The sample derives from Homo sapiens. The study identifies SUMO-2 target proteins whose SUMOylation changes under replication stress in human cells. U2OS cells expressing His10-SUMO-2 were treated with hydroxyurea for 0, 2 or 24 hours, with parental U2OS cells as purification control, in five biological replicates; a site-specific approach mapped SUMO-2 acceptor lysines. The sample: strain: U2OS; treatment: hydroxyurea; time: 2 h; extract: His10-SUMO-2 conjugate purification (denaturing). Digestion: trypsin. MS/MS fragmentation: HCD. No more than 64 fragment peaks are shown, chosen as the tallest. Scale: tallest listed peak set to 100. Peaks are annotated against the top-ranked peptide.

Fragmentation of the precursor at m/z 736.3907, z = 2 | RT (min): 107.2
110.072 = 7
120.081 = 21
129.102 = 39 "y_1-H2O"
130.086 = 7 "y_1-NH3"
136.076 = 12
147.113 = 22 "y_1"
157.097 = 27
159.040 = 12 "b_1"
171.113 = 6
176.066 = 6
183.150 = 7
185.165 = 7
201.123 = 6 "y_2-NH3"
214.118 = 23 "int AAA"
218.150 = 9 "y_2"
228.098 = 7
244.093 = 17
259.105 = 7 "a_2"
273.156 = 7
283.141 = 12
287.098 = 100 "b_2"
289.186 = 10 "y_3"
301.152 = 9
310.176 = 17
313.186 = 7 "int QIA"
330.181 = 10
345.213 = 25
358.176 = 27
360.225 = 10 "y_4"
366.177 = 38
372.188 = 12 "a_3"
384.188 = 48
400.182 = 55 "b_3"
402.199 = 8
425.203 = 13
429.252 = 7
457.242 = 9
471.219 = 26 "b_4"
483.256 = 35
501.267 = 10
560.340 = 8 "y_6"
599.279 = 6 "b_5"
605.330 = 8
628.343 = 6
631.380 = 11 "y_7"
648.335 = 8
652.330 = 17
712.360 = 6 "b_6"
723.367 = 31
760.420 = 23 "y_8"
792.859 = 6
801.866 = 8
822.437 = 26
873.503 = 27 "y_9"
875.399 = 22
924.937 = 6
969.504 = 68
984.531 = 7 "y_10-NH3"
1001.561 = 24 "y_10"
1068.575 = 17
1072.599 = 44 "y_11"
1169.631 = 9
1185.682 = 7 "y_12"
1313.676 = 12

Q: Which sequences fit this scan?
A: [+43.0058]-DQIAQLEASLAAAK (almost certain, 99%)

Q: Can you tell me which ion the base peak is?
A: m/z 287.098 is labelled b_2, which refers to the first 2 residues (DQ), charge 1+.

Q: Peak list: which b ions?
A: b1, b2, b3, b4, b5 and b6.